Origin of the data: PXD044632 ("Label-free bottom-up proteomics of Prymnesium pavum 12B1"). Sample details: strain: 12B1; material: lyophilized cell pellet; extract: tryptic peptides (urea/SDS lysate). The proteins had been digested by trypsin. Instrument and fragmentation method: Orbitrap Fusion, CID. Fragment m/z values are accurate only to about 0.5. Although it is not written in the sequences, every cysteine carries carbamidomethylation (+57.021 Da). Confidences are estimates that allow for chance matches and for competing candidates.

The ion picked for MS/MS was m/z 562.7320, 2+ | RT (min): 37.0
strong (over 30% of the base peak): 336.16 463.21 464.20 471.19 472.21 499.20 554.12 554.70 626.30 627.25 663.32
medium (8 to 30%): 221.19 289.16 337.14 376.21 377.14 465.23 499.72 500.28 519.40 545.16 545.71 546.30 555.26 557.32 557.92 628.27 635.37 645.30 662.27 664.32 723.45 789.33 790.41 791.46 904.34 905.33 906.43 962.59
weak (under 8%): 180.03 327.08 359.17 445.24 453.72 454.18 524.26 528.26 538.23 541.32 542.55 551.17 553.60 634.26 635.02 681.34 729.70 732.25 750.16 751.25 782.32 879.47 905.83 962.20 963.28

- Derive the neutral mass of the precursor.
  1123.449 Da = 2 × (m/z − 1.00728).

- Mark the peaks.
  221.19: b2, 289.16: y3, 336.16: b3, 359.17: y4-17, 376.21: y4, 445.24: y5-18, 463.21: y5, 464.20: y5 M+1, 471.19: a4, 499.20: b4, 554.12: precursor-18^2, 554.70: precursor-17^2, 626.30: y6, 634.26: a5, 662.27: b5, 732.25: b6-17, 789.33: y7, 904.34: y8

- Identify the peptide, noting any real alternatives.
  YGDYYSSGGR (99%)

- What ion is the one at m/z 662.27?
  Ion b5 is the peak at m/z 662.27: the first 5 residues (YGDYY), charge 1+.

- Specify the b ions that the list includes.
  b2, b3, b4 and b5.

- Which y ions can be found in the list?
  y3, y4, y5, y6, y7 and y8.

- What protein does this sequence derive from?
  Uncharacterized protein (AB1Y20_017270, A0AB34JK02), residues 320 to 329.